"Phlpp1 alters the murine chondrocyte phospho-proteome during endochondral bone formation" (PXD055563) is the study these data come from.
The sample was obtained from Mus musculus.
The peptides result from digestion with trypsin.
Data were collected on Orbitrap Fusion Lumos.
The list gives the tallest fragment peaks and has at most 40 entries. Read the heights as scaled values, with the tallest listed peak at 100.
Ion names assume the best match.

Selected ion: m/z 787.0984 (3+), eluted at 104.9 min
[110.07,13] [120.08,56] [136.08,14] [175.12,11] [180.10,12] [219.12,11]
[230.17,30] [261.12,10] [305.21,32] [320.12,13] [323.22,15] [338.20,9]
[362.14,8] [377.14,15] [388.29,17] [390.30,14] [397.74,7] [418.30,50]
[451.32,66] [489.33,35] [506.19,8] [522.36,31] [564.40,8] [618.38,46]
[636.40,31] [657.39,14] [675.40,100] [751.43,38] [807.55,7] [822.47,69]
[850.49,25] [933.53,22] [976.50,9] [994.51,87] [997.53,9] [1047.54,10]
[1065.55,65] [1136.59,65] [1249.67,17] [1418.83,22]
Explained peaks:
451.32,y1 +K[TMTpro]
522.36,y2 +A
636.40,y3 +N
751.43,y4 +D
850.49,y5 +V
997.53,y6 +M[Oxidation]
418.30,b1 +[TMTpro]-I
489.33,b2 +A
618.38,b3 +E
675.40,b4 +G
822.47,b5 +F
994.51,b7 +GD
1065.55,b8 +A
1136.59,b9 +A
1249.67,b10 +L
933.53,y6-CH4SO
657.39,b4-H2O
976.50,b7-H2O
1047.54,b8-H2O
390.30,a1
320.12,internal FGD
362.14,internal M[Oxidation]VD
377.14,internal GFGD
120.08,imm. F
305.21,whole tag
Shortlist: {"[TMTpro]-IAEGFGDAALIM[Oxidation]VDNAK[TMTpro]": 0.99}
Monoisotopic mass: 2358.2750 Da
Bonds covered: 15 of 16
Neutral mass: 2358.273 Da
Stretches of unproven order: G6-D7